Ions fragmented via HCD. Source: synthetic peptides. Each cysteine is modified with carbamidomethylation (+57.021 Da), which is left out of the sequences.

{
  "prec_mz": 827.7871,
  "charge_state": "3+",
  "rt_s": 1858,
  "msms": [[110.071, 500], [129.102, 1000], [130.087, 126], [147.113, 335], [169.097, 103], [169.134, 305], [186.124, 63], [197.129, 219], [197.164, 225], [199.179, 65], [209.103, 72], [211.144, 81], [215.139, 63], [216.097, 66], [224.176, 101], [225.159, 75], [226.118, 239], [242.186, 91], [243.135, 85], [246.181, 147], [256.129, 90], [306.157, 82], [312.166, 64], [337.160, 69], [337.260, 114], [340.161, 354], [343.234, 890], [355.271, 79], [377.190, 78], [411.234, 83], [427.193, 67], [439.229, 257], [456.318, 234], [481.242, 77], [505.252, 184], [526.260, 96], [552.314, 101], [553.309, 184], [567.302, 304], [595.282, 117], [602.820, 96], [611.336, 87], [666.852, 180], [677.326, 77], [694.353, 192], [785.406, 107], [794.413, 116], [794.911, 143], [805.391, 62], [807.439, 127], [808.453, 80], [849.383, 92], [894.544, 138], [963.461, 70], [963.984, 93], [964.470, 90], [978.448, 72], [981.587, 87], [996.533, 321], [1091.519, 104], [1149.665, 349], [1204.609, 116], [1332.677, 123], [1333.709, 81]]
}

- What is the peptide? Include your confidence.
  KLLESQEPAHAQPASPQNVLPVK
Conf.: almost certain, 99%

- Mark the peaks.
  y1+ 147.11, y2+ 246.18, y3+ 343.23, y4+ 456.32, y8+ 894.54, y9+ 981.59, y11+ 1149.67, b2+ 242.19, b3+ 355.27, b9+ 996.53, b10++ 567.30, b11+ 1204.61, b11++ 602.82, b12+ 1332.68, b12++ 666.85, b15++ 794.41, b18++ 963.98, y1-H2O+ 129.10, y1-NH3+ 130.09, b2-H2O+ 224.18, b2-NH3+ 225.16, b3-H2O+ 337.26, b3-H2O++ 169.13, b15-H2O++ 785.41, PA internal 169.10, PV internal 197.13, AH internal 209.10, LP internal 211.14, LE-CO internal 215.14, SQ internal 216.10, QP internal 226.12, LE internal 243.14, PAS internal 256.13, PAH internal 306.16, HAQ internal 337.16, PQN internal 340.16, SPQN internal 427.19, PQNV internal 439.23, PASPQ internal 481.24, PAHAQ internal 505.25, PQNVL internal 552.31, PASPQN internal 595.28, imm. H 110.07, b15++ 13C 794.91

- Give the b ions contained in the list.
  b2, b3, b9, b10, b11, b12, b15 and b18.

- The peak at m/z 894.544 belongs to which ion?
  m/z 894.544: y8+, the last 8 residues (PQNVLPVK), charge 1+.

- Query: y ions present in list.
  y1, y2, y3, y4, y8, y9 and y11.

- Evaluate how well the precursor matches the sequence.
  By calculation the m/z is 827.7869, which means an error of +0.3 ppm.